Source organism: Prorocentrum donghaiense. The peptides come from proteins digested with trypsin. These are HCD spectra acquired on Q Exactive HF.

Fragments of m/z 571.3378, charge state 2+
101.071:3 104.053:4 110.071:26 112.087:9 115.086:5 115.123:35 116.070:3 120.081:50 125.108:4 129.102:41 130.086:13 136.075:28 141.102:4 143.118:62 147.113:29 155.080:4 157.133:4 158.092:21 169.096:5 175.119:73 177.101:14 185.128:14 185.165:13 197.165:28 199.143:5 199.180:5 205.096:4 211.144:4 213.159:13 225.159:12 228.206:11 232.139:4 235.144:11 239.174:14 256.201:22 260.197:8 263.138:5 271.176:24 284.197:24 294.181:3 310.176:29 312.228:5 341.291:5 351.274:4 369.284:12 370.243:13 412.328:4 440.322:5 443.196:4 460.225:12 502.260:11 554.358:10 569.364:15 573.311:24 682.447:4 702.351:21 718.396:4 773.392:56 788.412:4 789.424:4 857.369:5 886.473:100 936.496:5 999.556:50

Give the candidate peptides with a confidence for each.
K[+14.0157]LLAEINNGR - fairly high

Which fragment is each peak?
886.47 y8 | 175.12 y1 | 773.39 y7 | 999.56 y9 | 115.12 a1 | 573.31 y5 | 256.20 b2 | 702.35 y6 | 158.09 y1-NH3 | 569.36 b5 | 239.17 b2-NH3 | 185.13 internal LA | 369.28 b3 | 460.23 y4 | 228.21 a2 | 112.09 imm R-NH3 | 440.32 b4 | 341.29 a3 | 443.20 y4-NH3 | 232.14 y2 | 412.33 a4 | 682.45 b6 | 157.13 internal LA-CO | 351.27 b3-H2O

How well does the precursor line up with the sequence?
Expected m/z 571.3380; deviation -0.4 ppm.

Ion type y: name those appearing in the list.
y1, y2, y4, y5, y6, y7, y8 and y9.